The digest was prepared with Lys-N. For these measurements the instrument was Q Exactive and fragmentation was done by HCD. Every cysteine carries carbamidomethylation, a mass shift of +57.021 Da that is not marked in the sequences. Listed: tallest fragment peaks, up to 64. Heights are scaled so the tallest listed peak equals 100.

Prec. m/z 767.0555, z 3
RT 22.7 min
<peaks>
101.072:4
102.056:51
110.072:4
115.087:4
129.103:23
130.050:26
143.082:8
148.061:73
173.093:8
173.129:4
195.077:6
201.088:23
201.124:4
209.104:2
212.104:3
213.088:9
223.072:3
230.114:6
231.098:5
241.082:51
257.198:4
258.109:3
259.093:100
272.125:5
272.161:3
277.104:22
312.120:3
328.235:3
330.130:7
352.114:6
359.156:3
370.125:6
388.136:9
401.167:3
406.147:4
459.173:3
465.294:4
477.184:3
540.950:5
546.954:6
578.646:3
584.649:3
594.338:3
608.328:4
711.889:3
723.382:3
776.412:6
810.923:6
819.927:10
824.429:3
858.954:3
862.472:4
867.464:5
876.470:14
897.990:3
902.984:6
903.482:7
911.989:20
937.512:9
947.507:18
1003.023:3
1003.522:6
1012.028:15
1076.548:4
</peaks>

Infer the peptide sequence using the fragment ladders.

The neutral mass is 2298.145 Da for the 3+ precursor at m/z 767.0555.

y series read C-terminus first; origin at water plus a proton (19.018):
y1 148.061: +129.043 = E
y2 277.104: +129.043 = E
y3 406.147: +129.043 = E
y4 477.184: +71.037 = A
Difference between MH+ and the last y ion: 1821.97 = unidentified residues

b ladder, read from the N-terminal end, beginning with a proton (1.007):
b2 257.198: +256.191 = a gap consistent with K + K
b3 328.235: +71.037 = A
b4 465.294: +137.059 = H
b5 594.338: +129.044 = E
b6 723.382: +129.044 = E
b7 824.429: +101.047 = T
b8 937.512: +113.083 = L/I

Joining the ladders at b 937.512 and y 477.184: 885.46 = unidentified residues

So far the sequence reads (256.191 Da)AHEETL(885.46 Da)AEEE, with masses in place of the unread parts. Any L could be I.

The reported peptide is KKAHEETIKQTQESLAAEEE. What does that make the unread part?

Gap 256.191 -> KK (256.190)
Gap 885.46 -> KQTQESLA (885.456)
Peptide mass: 2298.134 Da (calculated).

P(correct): 0.99
Identified fragments:
Imm-Q: 101.072
Imm-E: 102.056
Imm-H: 110.072
internal AA-CO: 115.087
b2++: 129.103
y1-H2O: 130.050
internal AA: 143.082
y1: 148.061
internal AE-CO: 173.093
internal SL-CO: 173.129
internal AE: 201.088
internal SL: 201.124
internal AH: 209.104
internal QT-H2O: 212.104
internal ET-H2O: 213.088
internal QT: 230.114
internal ET: 231.098
b2: 257.198
internal QE: 258.109
y2-H2O: 259.093
internal AAE: 272.125
internal SLA: 272.161
y2: 277.104
internal AEE-H2O: 312.120
b3: 328.235
internal AEE: 330.130
internal TQE: 359.156
y3-H2O: 388.136
internal AAEE: 401.167
y3: 406.147
y4-H2O: 459.173
b4: 465.294
y4: 477.184
b5: 594.338
b12++: 711.889
b6: 723.382
b13++: 776.412
b14-H2O++: 810.923
b14++: 819.927
b7: 824.429
b15-H2O++: 867.464
b15++: 876.470
b16-H2O++: 902.984
b16-NH3++: 903.482
b16++: 911.989
b8: 937.512
b17++: 947.507
b18-H2O++: 1003.023
b18-NH3++: 1003.522
b18++: 1012.028
b19++: 1076.548